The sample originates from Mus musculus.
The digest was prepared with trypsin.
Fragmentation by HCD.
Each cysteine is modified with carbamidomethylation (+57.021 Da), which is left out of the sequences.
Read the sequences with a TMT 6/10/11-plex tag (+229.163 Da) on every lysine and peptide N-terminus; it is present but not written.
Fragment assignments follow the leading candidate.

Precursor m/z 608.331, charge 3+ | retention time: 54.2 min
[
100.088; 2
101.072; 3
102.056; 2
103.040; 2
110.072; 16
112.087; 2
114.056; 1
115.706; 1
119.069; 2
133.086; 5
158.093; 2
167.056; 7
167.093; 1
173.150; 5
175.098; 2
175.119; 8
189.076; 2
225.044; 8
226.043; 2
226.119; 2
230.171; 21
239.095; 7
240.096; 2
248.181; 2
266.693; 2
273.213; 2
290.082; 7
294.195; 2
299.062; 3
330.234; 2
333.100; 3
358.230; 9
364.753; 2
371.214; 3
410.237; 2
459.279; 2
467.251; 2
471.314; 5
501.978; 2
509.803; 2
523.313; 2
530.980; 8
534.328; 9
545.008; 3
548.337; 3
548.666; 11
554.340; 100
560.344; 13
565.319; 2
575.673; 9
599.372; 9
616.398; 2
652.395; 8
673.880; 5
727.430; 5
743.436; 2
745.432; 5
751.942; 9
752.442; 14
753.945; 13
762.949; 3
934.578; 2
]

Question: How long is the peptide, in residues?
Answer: Its length is 10 residues.

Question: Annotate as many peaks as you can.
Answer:
ion	m/z
immonium Q	101.072
immonium H	110.072
immonium R-NH3	112.087
y1-NH3	158.093
y1	175.119
cleaved tag	230.171
y2++	266.693
a1	330.234
b1	358.230
b2	471.314
prec-H3PO4+++	575.673
b3	599.372
b4	727.430

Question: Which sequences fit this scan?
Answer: QLQQHS[Phospho]LM[Oxidation]KR
Match probability: 99%

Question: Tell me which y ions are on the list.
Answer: y1 and y2.

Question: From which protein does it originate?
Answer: Leucine-rich repeat transmembrane neuronal protein 4 (Lrrtm4, Q80XG9), residues 456 to 465.

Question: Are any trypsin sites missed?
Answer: Yes, 1; the enzyme did not cut after K9.